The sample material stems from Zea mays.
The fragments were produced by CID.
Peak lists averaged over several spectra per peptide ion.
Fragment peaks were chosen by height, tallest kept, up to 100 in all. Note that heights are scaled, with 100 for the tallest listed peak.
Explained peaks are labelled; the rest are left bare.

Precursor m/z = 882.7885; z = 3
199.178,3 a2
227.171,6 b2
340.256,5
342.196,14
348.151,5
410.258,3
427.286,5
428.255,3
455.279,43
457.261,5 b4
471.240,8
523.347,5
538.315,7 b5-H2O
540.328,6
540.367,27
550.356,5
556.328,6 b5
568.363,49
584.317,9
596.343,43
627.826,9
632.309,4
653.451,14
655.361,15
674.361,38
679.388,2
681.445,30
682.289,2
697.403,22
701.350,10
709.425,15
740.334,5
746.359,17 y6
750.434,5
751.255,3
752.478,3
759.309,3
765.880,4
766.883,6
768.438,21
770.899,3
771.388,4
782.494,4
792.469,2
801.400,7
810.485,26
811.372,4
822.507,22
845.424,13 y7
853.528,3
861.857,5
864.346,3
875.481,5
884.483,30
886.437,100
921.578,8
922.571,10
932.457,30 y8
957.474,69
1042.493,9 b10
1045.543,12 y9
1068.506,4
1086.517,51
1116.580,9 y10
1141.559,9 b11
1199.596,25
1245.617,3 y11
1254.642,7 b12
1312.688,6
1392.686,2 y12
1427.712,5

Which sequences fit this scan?
IIETVGDNEAVLFEALSVNDEIQK (0.99)